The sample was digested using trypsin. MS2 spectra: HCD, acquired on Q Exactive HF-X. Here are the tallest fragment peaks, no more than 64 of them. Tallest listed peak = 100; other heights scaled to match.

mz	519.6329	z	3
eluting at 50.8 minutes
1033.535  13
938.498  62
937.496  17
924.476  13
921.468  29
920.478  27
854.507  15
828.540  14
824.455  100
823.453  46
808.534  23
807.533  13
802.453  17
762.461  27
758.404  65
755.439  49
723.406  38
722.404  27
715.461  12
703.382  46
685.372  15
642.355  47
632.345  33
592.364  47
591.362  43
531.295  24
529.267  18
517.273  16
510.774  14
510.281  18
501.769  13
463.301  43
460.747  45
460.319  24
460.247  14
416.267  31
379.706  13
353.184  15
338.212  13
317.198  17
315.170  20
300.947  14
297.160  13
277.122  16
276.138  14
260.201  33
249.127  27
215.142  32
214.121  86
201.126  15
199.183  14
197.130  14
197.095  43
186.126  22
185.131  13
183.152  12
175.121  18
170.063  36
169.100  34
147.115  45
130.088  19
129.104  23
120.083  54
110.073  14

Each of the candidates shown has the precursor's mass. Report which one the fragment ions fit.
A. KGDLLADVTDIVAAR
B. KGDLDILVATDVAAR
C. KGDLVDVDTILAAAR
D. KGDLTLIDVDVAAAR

B, peptide KGDLDILVATDVAAR. Match counts for b and y ions: 4 for A, 12 for B, 3 for C and 3 for D.

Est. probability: 99%
What each peak is:
- b2-NH3, 169.10
- y1, 175.12
- b2, 186.13
- y3, 317.20
- y4, 416.27
- b5, 529.27
- y5, 531.30
- y6, 632.35
- b6, 642.36
- y7-H2O, 685.37
- y7, 703.38
- b7, 755.44
- y8, 802.45
- b8, 854.51
Likely interfering peptide: VNTMMSILK, 2+, precursor 518.79. Ions: y1 147.12, b2 214.12, y2 260.20, b3 315.17, y4 460.32, y5 591.36, y6 722.40, y7 823.45, y8 937.50